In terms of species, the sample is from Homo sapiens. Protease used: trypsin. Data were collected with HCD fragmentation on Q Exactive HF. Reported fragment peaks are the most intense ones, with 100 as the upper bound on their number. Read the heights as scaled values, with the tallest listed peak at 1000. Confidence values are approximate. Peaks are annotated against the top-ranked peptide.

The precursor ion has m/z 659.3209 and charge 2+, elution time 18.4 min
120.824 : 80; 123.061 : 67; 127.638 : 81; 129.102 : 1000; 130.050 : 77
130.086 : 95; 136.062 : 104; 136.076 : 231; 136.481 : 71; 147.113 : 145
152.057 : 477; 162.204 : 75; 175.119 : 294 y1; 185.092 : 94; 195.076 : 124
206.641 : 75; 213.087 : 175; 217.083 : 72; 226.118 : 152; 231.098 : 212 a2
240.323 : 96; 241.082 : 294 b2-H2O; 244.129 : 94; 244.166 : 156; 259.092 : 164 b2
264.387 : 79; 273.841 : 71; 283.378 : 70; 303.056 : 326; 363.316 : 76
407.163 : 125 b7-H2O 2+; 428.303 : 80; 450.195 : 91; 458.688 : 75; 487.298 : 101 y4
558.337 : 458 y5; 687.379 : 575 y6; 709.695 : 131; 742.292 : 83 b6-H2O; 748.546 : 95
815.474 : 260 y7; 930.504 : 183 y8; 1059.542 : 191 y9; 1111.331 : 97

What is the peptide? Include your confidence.
EEEDKEAAQLR [almost certain]

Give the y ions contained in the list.
y1, y4, y5, y6, y7, y8 and y9.

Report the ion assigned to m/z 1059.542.
Assignment for m/z 1059.542: y9, i.e. the last 9 residues (EDKEAAQLR), charge 1+.